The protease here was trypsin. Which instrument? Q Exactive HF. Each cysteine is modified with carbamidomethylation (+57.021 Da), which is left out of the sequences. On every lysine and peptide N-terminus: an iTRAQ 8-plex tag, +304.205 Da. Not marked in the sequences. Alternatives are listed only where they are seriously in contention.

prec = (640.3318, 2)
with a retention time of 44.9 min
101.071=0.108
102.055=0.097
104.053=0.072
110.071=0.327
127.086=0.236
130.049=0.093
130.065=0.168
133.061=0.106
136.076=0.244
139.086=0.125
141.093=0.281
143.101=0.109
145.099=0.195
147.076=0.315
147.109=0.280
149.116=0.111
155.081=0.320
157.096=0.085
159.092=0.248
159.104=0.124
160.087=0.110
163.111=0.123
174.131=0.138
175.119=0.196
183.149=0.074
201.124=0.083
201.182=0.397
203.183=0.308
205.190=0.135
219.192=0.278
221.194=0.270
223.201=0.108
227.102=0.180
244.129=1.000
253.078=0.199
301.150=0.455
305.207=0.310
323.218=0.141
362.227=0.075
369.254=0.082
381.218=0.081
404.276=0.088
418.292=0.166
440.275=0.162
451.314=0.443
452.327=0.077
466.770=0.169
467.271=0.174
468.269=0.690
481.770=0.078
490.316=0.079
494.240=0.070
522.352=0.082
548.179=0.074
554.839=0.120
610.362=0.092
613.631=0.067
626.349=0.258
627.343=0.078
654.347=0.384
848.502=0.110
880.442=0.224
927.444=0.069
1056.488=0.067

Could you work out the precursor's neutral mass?
Mass (neutral) 1278.649 Da, computed as (m/z − 1.00728) × 2.

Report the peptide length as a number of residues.
Residues: 8.

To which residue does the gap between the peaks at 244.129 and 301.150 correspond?
Gap: 57.021 | Match: glycine (G) | Residue mass: 57.021

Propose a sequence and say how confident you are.
YWPEVGPQ - 0.99

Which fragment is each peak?
244.129 y(2) | 468.269 b(1) | 301.150 y(3) | 654.347 b(2) | 147.076 y(1) | 626.349 a(2) | 159.092 imm(W) | 136.076 imm(Y) | 880.442 b(4) | 227.102 y(2)-NH3 | 440.275 a(1) | 101.071 imm(Q) | 102.055 imm(E) | 130.049 y(1)-NH3

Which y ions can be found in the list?
y1, y2 and y3.

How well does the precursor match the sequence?
The computed m/z is 640.3348; the error is therefore -4.8 ppm.